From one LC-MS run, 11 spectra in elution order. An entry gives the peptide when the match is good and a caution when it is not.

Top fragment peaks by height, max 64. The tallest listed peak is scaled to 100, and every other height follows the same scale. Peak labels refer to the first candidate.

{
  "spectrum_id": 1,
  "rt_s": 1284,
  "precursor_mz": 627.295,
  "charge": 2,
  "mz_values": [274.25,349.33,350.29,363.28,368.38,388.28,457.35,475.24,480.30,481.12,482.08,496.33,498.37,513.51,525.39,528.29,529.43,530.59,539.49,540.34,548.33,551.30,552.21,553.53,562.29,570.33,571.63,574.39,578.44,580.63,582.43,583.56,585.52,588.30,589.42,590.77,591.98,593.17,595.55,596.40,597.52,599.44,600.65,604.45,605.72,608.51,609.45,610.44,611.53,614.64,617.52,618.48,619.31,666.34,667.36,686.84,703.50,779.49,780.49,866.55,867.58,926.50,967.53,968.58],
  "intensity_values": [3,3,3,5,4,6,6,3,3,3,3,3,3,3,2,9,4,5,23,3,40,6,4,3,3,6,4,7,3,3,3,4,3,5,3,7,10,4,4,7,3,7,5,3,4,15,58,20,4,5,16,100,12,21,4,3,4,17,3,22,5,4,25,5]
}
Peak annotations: 363.28 y3 +SEK, 551.30 y5 +ST, 666.34 y6 +D, 779.49 y7 +L, 866.55 y8 +S, 967.53 y9 +T, 548.33 y10^2 +Q, 388.28 b4, 475.24 b5 +S, 588.30 b6 +L, 703.50 b7 +D, 539.49 y10-H2O^2, 457.35 b5-H2O, 570.33 b6-H2O, 618.48 prec-H2O^2, 667.36 y6 M+1, 780.49 y7 M+1, 867.58 y8 M+1, 968.58 y9 M+1
Candidate peptides: {"SAQTSLDSTSEK": 0.99}
Elemental formula: C49H84N14O24
Intensity explained: 52%
Taxon: Mus musculus

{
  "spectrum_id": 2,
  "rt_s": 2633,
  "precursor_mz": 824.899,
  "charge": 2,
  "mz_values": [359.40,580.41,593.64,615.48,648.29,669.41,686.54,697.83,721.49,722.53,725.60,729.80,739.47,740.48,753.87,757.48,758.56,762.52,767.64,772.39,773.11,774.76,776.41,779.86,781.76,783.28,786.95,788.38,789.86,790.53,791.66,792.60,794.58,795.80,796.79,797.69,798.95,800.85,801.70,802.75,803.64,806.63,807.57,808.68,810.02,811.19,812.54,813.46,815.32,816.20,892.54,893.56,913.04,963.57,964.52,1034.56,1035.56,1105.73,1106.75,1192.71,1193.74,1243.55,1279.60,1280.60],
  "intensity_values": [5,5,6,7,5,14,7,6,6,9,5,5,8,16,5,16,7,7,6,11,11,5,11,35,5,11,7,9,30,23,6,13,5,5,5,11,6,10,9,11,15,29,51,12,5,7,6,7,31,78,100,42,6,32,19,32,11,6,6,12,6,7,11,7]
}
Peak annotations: 359.40 y3 +SPR, 648.29 y6 +SSD, 892.54 y8 +PF, 963.57 y9 +A, 1034.56 y10 +A, 1105.73 y11 +A, 1192.71 y12 +S, 1279.60 y13 +S, 725.60 y15^2 +GL, 615.48 b7, 686.54 b8 +A, 757.48 b9 +A, 669.41 b8-NH3, 739.47 b9-H2O, 740.48 b9-NH3, 816.20 prec-H2O^2, 758.56 b9 M+1, 893.56 y8 M+1, 964.52 y9 M+1, 1035.56 y10 M+1, 1193.74 y12 M+1, 1280.60 y13 M+1
Candidate peptides: {"QAGLSSAAAPFSSDSPR": 0.99}
Elemental formula: C69H109N21O26
Intensity explained: 48%
Taxon: Mus musculus

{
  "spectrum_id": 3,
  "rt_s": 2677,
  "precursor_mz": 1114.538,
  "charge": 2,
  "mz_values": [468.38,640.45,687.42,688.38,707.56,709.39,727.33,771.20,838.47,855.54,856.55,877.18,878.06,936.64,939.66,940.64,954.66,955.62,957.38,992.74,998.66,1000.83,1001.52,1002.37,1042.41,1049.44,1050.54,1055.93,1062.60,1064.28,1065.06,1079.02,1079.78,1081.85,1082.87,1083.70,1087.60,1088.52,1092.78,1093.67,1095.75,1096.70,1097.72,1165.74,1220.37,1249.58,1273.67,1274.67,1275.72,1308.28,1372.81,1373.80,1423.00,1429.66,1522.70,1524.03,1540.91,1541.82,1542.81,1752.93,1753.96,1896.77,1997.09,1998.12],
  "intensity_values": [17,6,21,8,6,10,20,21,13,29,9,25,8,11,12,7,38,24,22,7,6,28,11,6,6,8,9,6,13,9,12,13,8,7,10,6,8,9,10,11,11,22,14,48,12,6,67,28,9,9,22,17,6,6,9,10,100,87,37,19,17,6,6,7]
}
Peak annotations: 468.38 y4, 640.45 y6 +GD, 727.33 y7 +S, 855.54 y8 +Q, 954.66 y9 +V, 1273.67 y12 +YGV, 1372.81 y13 +V, 1540.91 y15 +PA, 771.20 y15^2, 1752.93 y17 +PD, 877.18 y17^2, 957.38 y18^2 +C[Carbamidomethyl], 1000.83 y19^2 +S, 1065.06 y20^2 +Q[Deamidated], 688.38 b6, 1997.09 b19, 709.39 y7-H2O, 936.64 y9-H2O, 1093.67 y11-NH3, 838.47 b8-H2O or y8-NH3, 1541.82 y15 M+1, 1753.96 y17 M+1, 1998.12 b19 M+1
Candidate peptides: {"VQ[Deamidated]SC[Carbamidomethyl]PDPAVYGVVQSGDHVGR": 0.60, "VQSC[Carbamidomethyl]PDPAVYGVVQ[Deamidated]SGDHVGR": 0.20, "VQSC[Carbamidomethyl]PDPAVYGVVQSGDHVGR selected as M+1": 0.10}
Taxon: Mus musculus

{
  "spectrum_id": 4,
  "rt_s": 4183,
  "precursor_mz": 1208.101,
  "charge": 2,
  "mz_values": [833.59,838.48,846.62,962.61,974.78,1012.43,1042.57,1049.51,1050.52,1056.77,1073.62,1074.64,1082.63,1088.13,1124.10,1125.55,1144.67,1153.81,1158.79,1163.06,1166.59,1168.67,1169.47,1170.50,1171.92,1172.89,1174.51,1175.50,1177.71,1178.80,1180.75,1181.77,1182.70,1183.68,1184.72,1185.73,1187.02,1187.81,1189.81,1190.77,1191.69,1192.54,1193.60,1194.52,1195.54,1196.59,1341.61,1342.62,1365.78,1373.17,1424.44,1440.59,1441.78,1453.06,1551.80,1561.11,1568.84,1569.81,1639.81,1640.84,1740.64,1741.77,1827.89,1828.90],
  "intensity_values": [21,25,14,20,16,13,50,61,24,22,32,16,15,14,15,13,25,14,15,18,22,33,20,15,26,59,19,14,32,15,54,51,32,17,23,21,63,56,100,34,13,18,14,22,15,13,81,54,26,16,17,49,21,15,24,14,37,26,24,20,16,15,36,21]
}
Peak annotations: 962.61 y8, 1049.51 y9 +S, 1341.61 y11 +EY, 1440.59 y12 +V, 1568.84 y13 +Q, 1639.81 y14 +A, 1827.89 y16 +ST, 846.62 b8, 1073.62 b10 +QV, 1365.78 b12 +EY, 1194.52 y10-H2O, 1184.72 b11-H2O, 1050.52 y9 M+1, 1074.64 b10 M+1, 1185.73 b11-H2O M+1, 1342.62 y11 M+1, 1441.78 y12 M+1, 1569.81 y13 M+1, 1640.84 y14 M+1, 1828.90 y16 M+1
Candidate peptides: {"FVLNLSTAQVEYSEDQQAMLK selected as M+1": 0.90}
Elemental formula: C106H168N26O36S
Intensity explained: 36%
Taxon: Mus musculus

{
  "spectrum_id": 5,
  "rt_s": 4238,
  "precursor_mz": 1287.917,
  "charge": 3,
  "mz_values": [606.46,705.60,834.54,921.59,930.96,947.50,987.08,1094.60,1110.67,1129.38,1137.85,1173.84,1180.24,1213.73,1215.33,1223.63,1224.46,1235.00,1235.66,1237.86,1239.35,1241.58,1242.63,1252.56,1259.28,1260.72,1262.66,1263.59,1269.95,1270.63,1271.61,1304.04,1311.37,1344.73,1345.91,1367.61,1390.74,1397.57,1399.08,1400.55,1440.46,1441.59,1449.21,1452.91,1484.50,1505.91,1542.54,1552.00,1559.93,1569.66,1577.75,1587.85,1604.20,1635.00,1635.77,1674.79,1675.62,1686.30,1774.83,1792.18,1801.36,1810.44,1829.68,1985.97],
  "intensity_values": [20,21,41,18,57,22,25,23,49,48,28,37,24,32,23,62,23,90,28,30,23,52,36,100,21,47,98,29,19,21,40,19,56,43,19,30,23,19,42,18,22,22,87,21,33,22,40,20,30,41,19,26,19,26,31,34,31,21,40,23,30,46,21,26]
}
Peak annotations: 606.46 y5, 705.60 y6 +V, 834.54 y7 +E, 1110.67 y9 +YL, 1344.73 y11 +SM[Oxidation], 1559.93 y13 +SQ, 987.08 y17^2, 1173.84 y21^2, 1311.37 y23^2 +C[Propionamide]T, 1449.21 y25^2 +YI, 1542.54 y27^2 +GE, 1577.75 y28^2 +A, 1241.58 b11, 1587.85 b14 +C[Propionamide]TA, 1215.33 y22-H2O^2, 1440.46 y25-H2O^2, 1397.57 b12-H2O, 1985.97 b18-NH3, 1505.91 b27-H2O^2, 947.50 y8 or b9-H2O, 1094.60 y19^2 or b20^2, 1367.61 y24^2 or b25-H2O^2, 1674.79 y14 or b15, 1242.63 b11 M+1, 1345.91 y11 M+1
Candidate peptides: {"SIQYTDAGEYIC[Propionamide]TASNTIGQDSQSM[Oxidation]YLEVQYAPK": 0.75, "other": 0.25}

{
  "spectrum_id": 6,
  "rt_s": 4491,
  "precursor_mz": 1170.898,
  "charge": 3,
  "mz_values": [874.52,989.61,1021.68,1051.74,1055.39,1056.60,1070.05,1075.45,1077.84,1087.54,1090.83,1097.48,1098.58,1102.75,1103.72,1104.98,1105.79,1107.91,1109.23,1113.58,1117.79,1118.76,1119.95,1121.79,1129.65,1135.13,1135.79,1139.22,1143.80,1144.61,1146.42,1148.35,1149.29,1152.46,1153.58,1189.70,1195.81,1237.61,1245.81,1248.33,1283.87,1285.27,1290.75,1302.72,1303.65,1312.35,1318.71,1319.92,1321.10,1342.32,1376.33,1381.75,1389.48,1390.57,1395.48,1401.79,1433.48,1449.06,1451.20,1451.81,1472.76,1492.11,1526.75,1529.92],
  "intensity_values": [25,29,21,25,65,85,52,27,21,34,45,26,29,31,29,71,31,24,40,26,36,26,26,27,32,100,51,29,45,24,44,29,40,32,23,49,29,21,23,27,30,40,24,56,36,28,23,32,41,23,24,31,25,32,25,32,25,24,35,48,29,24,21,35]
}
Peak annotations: 874.52 y8, 989.61 y9 +D, 1102.75 y10 +I, 1189.70 y11 +S, 1302.72 y12 +I, 1401.79 y13 +V, 1472.76 y14 +A, 1321.10 y24^2, 1389.48 y25^2 +H, 1098.58 b9, 1529.92 b13, 1055.39 b18^2, 1104.98 b19^2 +V, 1318.71 b23^2, 1376.33 b24^2 +D, 1303.65 y12 M+1
Candidate peptides: {"LNDGFWHEVNFVAQENHAVISIDDVEGAEVR selected as M+1": 0.35, "LNDGFWHEVN[Deamidated]FVAQENHAVISIDDVEGAEVR": 0.30, "LNDGFWHEVNFVAQEN[Deamidated]HAVISIDDVEGAEVR": 0.15, "other": 0.20}

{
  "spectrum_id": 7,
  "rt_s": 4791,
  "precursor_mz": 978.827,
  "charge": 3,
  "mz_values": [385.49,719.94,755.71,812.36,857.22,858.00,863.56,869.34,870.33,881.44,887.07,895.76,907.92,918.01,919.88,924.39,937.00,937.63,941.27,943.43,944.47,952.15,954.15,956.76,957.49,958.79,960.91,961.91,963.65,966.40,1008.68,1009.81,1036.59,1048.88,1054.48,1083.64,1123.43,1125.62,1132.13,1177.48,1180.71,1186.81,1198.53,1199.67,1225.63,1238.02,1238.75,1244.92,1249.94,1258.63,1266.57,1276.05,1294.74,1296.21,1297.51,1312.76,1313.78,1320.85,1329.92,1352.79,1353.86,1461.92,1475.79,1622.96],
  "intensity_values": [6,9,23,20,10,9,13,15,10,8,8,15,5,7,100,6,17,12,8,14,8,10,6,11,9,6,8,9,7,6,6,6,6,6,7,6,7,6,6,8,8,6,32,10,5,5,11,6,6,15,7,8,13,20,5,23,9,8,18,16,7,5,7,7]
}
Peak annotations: 943.43 y9, 1198.53 y12 +PTG, 1312.76 y13 +N, 385.49 b4, 719.94 b14^2, 755.71 b15^2 +A, 1622.96 b16 +L, 812.36 b16^2, 869.34 b17^2 +N, 1177.48 b23^2, 1258.63 b24^2 +Y, 1329.92 b26^2 +AA, 1249.94 b24-H2O^2, 1320.85 b26-H2O^2, 944.47 y9 M+1, 1199.67 y12 M+1, 1313.78 y13 M+1
Candidate peptides: {"TVAIPSGESQINQIALNPTGTFLYAASGN": 0.60, "other": 0.40}

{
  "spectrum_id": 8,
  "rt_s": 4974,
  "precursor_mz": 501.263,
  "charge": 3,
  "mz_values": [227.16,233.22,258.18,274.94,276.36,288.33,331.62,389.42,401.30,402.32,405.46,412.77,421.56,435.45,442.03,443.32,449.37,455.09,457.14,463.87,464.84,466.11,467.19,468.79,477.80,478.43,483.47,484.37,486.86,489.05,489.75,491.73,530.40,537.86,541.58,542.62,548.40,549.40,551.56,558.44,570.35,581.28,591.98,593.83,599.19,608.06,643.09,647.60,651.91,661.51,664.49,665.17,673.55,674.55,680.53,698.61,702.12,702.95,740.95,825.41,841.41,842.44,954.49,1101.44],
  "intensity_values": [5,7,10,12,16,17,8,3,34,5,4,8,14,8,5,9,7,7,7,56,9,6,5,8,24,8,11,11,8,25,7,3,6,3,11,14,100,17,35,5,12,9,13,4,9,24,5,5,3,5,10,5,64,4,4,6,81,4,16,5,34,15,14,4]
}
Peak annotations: 288.33 y2 +LR, 401.30 y3 +L, 548.40 y4 +F, 274.94 y4^2, 661.51 y5 +I, 541.58 y8^2 +PD[Cation:Na]W, 591.98 y9^2 +T, 673.55 y10^2 +Y, 702.12 y11^2 +G, 841.41 b7, 421.56 b7^2, 954.49 b8 +I, 477.80 b8^2, 1101.44 b9 +F, 551.56 b9^2, 608.06 b10^2 +L, 530.40 y4-H2O, 468.79 b8-H2O^2, 664.49 b11^2 or y10-H2O^2, 402.32 y3 M+1, 549.40 y4 M+1, 842.44 b7 M+1
Candidate peptides: {"VGYTPDWIFLLR + a sodium ion in place of a proton (+21.982 Da) (site open)": 0.90}

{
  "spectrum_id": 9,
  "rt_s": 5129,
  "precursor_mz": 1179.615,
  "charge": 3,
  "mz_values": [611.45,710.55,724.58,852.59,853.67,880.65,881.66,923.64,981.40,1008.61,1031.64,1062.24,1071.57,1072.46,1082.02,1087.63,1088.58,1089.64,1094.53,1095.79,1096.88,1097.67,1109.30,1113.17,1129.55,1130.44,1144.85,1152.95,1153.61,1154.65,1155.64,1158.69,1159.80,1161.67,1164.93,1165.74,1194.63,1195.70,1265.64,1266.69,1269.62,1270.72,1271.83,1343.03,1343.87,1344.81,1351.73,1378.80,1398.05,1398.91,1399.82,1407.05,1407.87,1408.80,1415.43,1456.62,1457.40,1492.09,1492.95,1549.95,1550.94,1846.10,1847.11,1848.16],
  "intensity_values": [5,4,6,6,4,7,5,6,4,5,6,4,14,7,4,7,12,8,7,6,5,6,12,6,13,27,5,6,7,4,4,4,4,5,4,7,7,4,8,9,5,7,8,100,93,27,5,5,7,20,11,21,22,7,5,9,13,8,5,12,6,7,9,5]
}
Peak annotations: 1343.03 y25^2, 1407.05 y26^2 +Q, 1456.62 y27^2 +V, 1549.95 y29^2 +DA, 1071.57 y30^3 +I, 1109.30 y31^3 +I, 724.58 b7, 852.59 b8 +Q, 1129.55 b21^2, 853.67 b8 M+1
Candidate peptides: {"VIIIDAVQPGNILDSFTVC[Carbamidomethyl]N[Deamidated]SHVLC[Carbamidomethyl]IASVPGAR": 0.40, "other": 0.60}

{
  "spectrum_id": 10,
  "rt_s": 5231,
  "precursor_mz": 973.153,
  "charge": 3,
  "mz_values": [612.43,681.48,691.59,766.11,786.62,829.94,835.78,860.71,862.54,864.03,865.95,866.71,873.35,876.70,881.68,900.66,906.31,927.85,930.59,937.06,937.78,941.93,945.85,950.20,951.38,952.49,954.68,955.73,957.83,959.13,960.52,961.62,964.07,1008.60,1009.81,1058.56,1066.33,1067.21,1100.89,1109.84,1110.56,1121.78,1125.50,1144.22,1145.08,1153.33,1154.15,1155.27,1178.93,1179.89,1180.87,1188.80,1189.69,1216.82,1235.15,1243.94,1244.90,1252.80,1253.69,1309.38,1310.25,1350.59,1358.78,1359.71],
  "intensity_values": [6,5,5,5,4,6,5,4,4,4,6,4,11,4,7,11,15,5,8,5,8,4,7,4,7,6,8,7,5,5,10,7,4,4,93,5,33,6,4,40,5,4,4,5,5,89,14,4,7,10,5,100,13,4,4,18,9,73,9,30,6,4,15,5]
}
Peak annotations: 865.95 y13^2, 930.59 y14^2 +E, 1009.81 y16^2 +SA, 1066.33 y17^2 +I, 1109.84 y18^2 +S, 1153.33 y19^2 +S, 1188.80 y20^2 +A, 1252.80 y21^2 +Q, 1309.38 y22^2 +L, 873.35 y22^3, 1358.78 y23^2 +V, 906.31 y23^3, 612.43 b6, 1179.89 y20-H2O^2 or y20-NH3^2, 1243.94 y21-H2O^2 or y21-NH3^2
Candidate peptides: {"VTVLQASSISAEYADIFC[Carbamidomethyl]QFNFIHR selected as M+1": 0.98}
Elemental formula: C132H198N34O39S
Intensity explained: 66%
Taxon: Mus musculus

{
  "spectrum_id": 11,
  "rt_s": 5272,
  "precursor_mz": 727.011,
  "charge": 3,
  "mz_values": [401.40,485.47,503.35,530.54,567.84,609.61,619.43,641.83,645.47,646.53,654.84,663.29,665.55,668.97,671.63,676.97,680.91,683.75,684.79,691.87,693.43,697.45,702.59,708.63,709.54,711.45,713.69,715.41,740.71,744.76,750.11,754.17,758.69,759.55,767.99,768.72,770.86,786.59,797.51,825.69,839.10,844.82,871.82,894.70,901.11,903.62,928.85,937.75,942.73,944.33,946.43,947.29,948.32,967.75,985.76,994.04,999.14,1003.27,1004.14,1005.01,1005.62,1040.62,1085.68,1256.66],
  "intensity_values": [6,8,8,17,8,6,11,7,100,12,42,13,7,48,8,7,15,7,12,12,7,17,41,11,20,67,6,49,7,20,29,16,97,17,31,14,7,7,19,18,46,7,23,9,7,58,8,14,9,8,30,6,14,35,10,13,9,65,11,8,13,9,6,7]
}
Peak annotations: 401.40 y3 +LLR, 530.54 y4 +E, 645.47 y5 +D, 758.69 y6 +I, 871.82 y7 +L, 942.73 y8 +A, 671.63 y11^2 +FD[Cation:Na]D, 839.10 y14^2 +STF, 903.62 y15^2 +E, 967.75 y16^2 +Q, 503.35 b5, 985.76 b9, 619.43 b11^2 +D[Cation:Na]D, 654.84 b12^2 +A, 711.45 b13^2 +L, 767.99 b14^2 +I, 825.69 b15^2 +D, 740.71 y6-H2O, 786.59 y13-H2O^2, 894.70 y15-H2O^2, 485.47 b5-H2O, 702.59 b13-H2O^2, 937.75 b17-H2O^2, 1003.27 y17^2 or b18^2, 646.53 y5 M+1, 759.55 y6 M+1
Candidate peptides: {"SSAQESTFFDDALIDELLR, carrying a sodium ion in place of a proton (+21.982 Da) at an undetermined site": 0.90}
Taxon: Mus musculus

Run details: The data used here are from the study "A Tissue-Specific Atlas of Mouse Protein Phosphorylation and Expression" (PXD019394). The sample is from Mus musculus. The sample: run type: fraction series; material: brain; extract: whole proteome, in-gel tryptic digest; fraction: 3. The protein sample was treated with trypsin for digestion. These are CID spectra acquired on LTQ Orbitrap. Fragments were measured at unit resolution, so match them within 0.5 m/z.